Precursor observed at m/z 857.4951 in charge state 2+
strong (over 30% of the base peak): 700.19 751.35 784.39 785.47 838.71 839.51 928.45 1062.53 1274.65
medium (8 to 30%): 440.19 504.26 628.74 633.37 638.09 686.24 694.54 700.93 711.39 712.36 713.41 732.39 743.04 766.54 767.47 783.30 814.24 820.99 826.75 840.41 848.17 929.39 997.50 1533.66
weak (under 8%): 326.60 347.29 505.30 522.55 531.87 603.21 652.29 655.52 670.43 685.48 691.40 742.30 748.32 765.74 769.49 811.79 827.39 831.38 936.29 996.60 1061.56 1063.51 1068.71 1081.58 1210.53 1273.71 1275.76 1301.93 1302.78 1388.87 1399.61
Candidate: IVLNPDK(+6.02)PVVEWHR(+6.02) (prob. 99%)
Molecular formula: C67[13C]12H124N22O20
Calculated mass: 1712.9765 Da
Error: -0.5 ppm
Protein: ADP-dependent glucokinase (Adpgk, Q8VDL4)
Protein's organism: Mus musculus
Measured neutral mass: 1712.976 Da
What each peak is: 504.26 -> y(3), 633.37 -> y(4), 732.39 -> y(5), 831.38 -> y(6), 928.45 -> y(7), 1062.53 -> y(8), 531.87 -> y(8)(2+), 1274.65 -> y(10), 638.09 -> y(10)(2+), 1388.87 -> y(11), 751.35 -> y(12)(2+), 440.19 -> b(4), 652.29 -> b(6), 1081.58 -> b(10), 1210.53 -> b(11), 1533.66 -> b(13), 767.47 -> b(13)(2+), 814.24 -> y(6)-NH3, 769.49 -> b(7)-NH3, 505.30 -> y(3)+i, 929.39 -> y(7)+i, 1275.76 -> y(10)+i

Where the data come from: Organism: Mus musculus. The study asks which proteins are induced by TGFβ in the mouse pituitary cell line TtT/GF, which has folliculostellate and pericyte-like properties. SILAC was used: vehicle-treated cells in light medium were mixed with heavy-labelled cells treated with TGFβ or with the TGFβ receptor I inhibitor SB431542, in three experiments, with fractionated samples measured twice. Proteolysis was carried out with trypsin. The experiment used LTQ Orbitrap as its mass spectrometer. Fragment tolerance: 0.5 m/z.